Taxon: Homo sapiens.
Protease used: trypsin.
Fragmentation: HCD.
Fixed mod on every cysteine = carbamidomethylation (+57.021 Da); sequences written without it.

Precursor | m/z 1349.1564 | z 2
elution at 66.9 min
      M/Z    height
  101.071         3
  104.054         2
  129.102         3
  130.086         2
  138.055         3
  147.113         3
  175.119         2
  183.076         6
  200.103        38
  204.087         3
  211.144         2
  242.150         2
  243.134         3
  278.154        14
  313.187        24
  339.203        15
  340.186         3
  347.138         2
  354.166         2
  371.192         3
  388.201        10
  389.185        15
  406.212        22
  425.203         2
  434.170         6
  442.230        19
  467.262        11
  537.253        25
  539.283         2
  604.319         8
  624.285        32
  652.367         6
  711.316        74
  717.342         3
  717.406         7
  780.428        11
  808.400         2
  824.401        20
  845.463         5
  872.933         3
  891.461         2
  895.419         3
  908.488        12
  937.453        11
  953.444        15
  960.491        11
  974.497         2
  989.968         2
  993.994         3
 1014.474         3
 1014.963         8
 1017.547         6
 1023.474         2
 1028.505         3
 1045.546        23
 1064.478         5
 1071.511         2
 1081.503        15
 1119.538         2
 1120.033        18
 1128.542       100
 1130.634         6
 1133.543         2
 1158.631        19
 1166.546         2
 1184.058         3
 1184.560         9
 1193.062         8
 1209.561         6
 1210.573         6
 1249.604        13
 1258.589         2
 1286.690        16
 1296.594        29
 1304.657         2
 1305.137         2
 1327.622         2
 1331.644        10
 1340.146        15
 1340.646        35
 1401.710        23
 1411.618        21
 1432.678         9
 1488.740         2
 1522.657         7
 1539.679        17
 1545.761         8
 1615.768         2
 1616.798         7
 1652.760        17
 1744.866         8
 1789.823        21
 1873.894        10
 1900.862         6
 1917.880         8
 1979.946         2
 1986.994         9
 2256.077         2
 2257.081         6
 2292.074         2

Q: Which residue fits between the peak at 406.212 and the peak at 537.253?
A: The residue matching the gap of 131.041 is methionine (M), residue mass 131.040.

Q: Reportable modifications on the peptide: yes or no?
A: None to report.

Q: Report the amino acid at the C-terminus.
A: Lysine (K).

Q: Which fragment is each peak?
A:
- y1 +K, 147.11
- y2 +M, 278.15
- y3 +Q, 406.21
- y4 +M, 537.25
- y5 +S, 624.29
- y6 +S, 711.32
- y7 +I, 824.40
- y8 +E, 953.44
- y9 +Q, 1081.50
- y10 +Q, 1209.56
- y11 +S, 1296.59
- y12 +D, 1411.62
- y13 +Q, 1539.68
- y14 +L, 1652.76
- y15 +H, 1789.82
- y15^2, 895.42
- y16 +Q, 1917.88
- y17^2 +Q, 1023.47
- y19 +PL, 2256.08
- y19^2, 1128.54
- y20^2 +E, 1193.06
- y21^2 +L, 1249.60
- b2 +AQ, 200.10
- b3 +L, 313.19
- b4 +E, 442.23
- b5 +P, 539.28
- b6 +L, 652.37
- b7 +Q, 780.43
- b8 +Q, 908.49
- b9 +H, 1045.55
- b10 +L, 1158.63
- b11 +Q, 1286.69
- b12 +D, 1401.71
- b13 +S, 1488.74
- b14 +Q, 1616.80
- b15 +Q, 1744.87
- b15^2, 872.93
- b16 +E, 1873.89
- b16^2, 937.45
- b17 +I, 1986.99
- b17^2, 993.99
- b21^2, 1210.57
- y1-H2O, 129.10
- y1-NH3, 130.09
- y3-H2O, 388.20
- y3-NH3, 389.19
- y9-NH3, 1064.48
- y13-NH3, 1522.66
- y16-NH3, 1900.86
- y17-H2O^2, 1014.47
- y17-NH3^2, 1014.96
- y18-NH3^2, 1071.51
- y19-H2O^2, 1119.54
- y19-NH3^2, 1120.03
- y20-H2O^2, 1184.06
- y20-NH3^2, 1184.56
- b2-NH3, 183.08
- b4-NH3, 425.20
- b8-NH3, 891.46
- a9, 1017.55
- a10, 1130.63
- prec-H2O^2, 1340.15
- prec-NH3^2, 1340.65
- internal PL, 211.14
- internal QL, 242.15
- internal LE, 243.13
- internal PLQ, 339.20
- internal LEP, 340.19
- internal SMQ, 347.14
- internal QLE, 371.19
- internal SSMQ, 434.17
- internal PLQQ, 467.26
- internal PLQQH, 604.32
- internal PLQQHL, 717.41
- immonium Q, 101.07
- immonium M, 104.05
- y19 iso1, 2257.08

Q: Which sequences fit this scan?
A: AQLEPLQQHLQDSQQEISSMQMK [firm, 99%]

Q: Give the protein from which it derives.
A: Epidermal growth factor receptor substrate 15 (EPS15, P42566), residues 473 to 495.

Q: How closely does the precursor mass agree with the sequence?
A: Calculation gives m/z 1349.1522, hence an error of +3.1 ppm.

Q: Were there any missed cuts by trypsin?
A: There are none.

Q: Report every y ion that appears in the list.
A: y1, y2, y3, y4, y5, y6, y7, y8, y9, y10, y11, y12, y13, y14, y15, y16, y17, y19, y20 and y21.